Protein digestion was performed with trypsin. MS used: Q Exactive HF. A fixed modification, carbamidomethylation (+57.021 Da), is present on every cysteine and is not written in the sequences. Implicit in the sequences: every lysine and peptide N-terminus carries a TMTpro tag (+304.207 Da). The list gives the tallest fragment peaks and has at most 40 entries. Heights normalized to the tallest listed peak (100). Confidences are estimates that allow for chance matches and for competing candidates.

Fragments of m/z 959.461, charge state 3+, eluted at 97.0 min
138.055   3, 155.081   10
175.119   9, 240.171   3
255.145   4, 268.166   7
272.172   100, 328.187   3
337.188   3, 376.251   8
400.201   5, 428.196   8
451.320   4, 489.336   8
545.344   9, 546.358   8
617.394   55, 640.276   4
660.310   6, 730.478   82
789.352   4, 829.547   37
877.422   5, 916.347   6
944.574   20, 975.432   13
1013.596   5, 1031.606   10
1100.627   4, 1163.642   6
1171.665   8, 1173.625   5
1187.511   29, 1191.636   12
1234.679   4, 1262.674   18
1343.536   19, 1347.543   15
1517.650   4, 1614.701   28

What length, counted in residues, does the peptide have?
It has 23 residues.

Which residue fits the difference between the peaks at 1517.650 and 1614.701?
The match is proline (P): gap 97.051, residue mass 97.053.

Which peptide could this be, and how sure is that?
ALGALVDSCAPGLCPDWESWDPR
Certainty: very high
Lower-ranked matches: none in contention

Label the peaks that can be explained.
y1+ +R	175.119
y2+ +P	272.172
y5+ +SWD	660.310
y6+ +E	789.352
y7+ +W	975.432
y9+ +PD	1187.511
y10+ +C	1347.543
y12+ +GL	1517.650
y13+ +P	1614.701
b1+ +A	376.251
b2+ +L	489.336
b3+ +G	546.358
b4+ +A	617.394
b5+ +L	730.478
b6+ +V	829.547
b7+ +D	944.574
b8+ +S	1031.606
b9+ +C	1191.636
b10+ +A	1262.674
y2-NH3+	255.145
b8-H2O+	1013.596
b9-H2O+	1173.625
a9+	1163.642
a10+	1234.679
int. PG	155.081
int. PGL	268.166
int. LVD	328.187
int. PGLC	428.196
int. PGLCPD	640.276

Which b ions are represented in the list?
b1, b2, b3, b4, b5, b6, b7, b8, b9 and b10.